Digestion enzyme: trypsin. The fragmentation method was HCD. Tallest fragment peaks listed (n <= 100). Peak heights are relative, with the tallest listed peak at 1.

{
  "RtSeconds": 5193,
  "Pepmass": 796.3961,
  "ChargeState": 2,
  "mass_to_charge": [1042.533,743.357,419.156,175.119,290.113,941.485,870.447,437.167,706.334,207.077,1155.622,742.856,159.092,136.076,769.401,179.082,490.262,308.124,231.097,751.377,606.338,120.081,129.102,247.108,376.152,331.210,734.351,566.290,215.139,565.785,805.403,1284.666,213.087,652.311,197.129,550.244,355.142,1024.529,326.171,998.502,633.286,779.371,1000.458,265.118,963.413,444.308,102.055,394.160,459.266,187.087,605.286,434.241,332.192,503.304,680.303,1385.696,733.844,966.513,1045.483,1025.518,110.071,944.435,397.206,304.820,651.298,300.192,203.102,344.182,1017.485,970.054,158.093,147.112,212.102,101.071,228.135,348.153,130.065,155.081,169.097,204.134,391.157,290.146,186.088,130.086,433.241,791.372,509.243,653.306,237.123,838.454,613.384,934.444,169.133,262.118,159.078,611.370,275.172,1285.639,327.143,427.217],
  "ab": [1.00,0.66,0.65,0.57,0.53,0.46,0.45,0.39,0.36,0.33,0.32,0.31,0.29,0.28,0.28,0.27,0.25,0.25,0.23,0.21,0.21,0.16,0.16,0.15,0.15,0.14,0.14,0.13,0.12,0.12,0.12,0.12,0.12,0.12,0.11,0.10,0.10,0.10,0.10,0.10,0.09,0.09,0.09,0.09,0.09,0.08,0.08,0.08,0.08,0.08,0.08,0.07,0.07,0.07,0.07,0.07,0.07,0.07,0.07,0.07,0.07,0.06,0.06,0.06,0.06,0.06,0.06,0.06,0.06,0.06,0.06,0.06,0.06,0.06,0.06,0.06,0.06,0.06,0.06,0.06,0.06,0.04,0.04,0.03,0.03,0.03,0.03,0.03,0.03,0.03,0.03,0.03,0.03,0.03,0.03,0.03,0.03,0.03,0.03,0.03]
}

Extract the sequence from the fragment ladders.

The neutral mass calculated from the precursor m/z 796.3961 and charge 2+ is 1590.778 Da.

For the y series, read from the C-terminus and start from water plus a proton (19.018):
y1 175.119: +156.101 = R
y(n) 331.210: +156.091 = tentatively R, or G + V, order unknown
y(n) 459.266: +128.056 = Q
y(n) 606.338: +147.072 = F
y(n) 769.401: +163.063 = Y
y(n) 870.447: +101.046 = T
y(n) 941.485: +71.038 = A
y(n) 1042.533: +101.048 = T
y(n) 1155.622: +113.089 = L/I
y(n) 1284.666: +129.044 = E
y(n) 1385.696: +101.030 = T
Delta (MH+ - last y): 206.09 = Y with the terminal +43.01

b ladder, starting at 1.007 for a proton, read from the N-terminus:
b1 207.077: +206.070 = Y with the terminal +43.01
b2 308.124: +101.047 = T
b3 437.167: +129.043 = E
b5 651.298: +214.131 = tentatively L/I + T, order unknown

Combined: (carb)-YTELTATYFQ(156.091 Da)R. These steps give only the mass of each gap. Mass does not tell L from I, so L stands for either.

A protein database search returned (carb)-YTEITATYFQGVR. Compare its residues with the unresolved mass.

- GV: calculated 156.090, observed 156.091
Whole peptide: calculated 1590.768 Da, measured 1590.778.

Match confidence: strong
Assigned peaks: 101.071 immonium Q, 102.055 immonium E, 120.081 immonium F, 136.076 immonium Y, 158.093 y1-NH3+, 175.119 y1+, 179.082 a1+, 186.088 QG internal, 197.129 IT-H2O internal, 203.102 TE-CO internal, 207.077 b1+, 213.087 TE-H2O internal, 215.139 IT internal, 231.097 TE internal, 237.123 TY-CO internal, 247.108 TY-H2O internal, 265.118 TY internal, 290.113 b2-H2O+, 308.124 b2+, 326.171 TEI-H2O internal, 331.210 y3+, 344.182 TEI internal, 419.156 b3-H2O+, 427.217 y7-NH3++, 437.167 b3+, 459.266 y4+, 606.338 y5+, 633.286 b5-H2O+, 651.298 b5+, 769.401 y6+, 870.447 y7+, 941.485 y8+, 1024.529 y9-H2O+, 1042.533 y9+, 1155.622 y10+, 1284.666 y11+, 1385.696 y12+